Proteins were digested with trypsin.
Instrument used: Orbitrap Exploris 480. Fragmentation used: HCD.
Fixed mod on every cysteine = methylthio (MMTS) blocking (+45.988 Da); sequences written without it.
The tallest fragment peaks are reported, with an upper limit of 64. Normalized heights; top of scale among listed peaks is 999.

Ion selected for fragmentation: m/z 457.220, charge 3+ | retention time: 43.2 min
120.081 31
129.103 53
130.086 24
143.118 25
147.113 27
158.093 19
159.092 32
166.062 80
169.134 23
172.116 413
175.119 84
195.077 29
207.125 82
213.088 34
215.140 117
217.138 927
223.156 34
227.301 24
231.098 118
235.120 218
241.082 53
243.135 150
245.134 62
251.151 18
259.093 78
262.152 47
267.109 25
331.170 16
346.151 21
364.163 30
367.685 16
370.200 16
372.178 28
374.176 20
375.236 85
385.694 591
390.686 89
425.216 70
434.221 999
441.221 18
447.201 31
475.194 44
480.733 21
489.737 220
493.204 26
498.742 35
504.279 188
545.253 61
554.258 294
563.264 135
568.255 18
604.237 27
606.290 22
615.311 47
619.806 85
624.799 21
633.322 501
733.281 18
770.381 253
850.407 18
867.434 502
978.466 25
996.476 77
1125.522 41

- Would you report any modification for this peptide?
  None.

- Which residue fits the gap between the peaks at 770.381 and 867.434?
  The residue matching the gap of 97.053 is proline (P), residue mass 97.053.

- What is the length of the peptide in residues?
  It has 11 residues.

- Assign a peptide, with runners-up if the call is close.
  1) MIEEPHEELSR [very high, 99%]

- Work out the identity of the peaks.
  158.093: y1-NH3, 175.119: y1, 207.125: int(PH-CO), 215.140: int(IE-CO), 217.138: a2, 231.098: int(EE-CO), 235.120: int(PH), 241.082: int(EE-H2O), 243.135: int(IE), 245.134: b2, 259.093: int(EE), 262.152: y2, 267.109: int(HE), 346.151: int(EPH-H2O), 364.163: int(EPH), 372.178: int(IEE), 374.176: b3, 375.236: y3, 385.694: y6²⁺, 425.216: y7-H2O²⁺, 434.221: y7²⁺, 489.737: y8-H2O²⁺, 493.204: int(EEPH), 498.742: y8²⁺, 504.279: y4, 554.258: y9-H2O²⁺, 563.264: y9²⁺, 606.290: int(PHEEL), 615.311: y5-H2O, 619.806: y10²⁺, 633.322: y5, 770.381: y6, 850.407: y7-NH3, 867.434: y7, 978.466: y8-H2O, 996.476: y8, 1125.522: y9